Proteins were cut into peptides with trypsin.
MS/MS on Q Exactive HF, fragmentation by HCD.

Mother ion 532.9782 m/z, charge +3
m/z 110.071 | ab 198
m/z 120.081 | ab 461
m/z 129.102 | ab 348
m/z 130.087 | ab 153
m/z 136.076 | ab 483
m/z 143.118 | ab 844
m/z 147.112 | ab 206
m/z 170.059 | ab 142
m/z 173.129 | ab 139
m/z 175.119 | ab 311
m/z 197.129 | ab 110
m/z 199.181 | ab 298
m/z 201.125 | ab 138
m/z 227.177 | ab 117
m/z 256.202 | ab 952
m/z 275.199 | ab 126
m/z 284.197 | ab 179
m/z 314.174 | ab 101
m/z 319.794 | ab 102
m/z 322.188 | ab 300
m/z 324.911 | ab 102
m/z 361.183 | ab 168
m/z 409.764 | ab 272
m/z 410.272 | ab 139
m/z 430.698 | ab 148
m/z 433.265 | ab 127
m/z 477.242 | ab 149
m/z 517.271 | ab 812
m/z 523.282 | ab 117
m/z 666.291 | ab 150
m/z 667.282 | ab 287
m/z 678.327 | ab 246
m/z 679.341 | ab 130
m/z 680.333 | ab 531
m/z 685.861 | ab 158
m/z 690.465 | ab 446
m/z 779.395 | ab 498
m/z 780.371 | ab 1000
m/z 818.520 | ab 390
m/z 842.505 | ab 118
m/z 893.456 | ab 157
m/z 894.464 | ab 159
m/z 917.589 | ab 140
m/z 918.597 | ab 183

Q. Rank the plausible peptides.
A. LIRPPIQVYGVEGR 99%

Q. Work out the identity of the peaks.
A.
136.076  imm Y
175.119  y1
199.181  a2
227.177  b2
361.183  y3
409.764  b7(2+)
517.271  y5
680.333  y6
690.465  b6
779.395  y7
818.520  b7
917.589  b8

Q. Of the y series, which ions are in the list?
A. y1, y3, y5, y6 and y7.

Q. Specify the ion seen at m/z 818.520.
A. Identity of m/z 818.520: b7 - the first 7 residues (LIRPPIQ), charge 1+.

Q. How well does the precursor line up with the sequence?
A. m/z calculated: 532.9789. Resulting error: -1.2 ppm.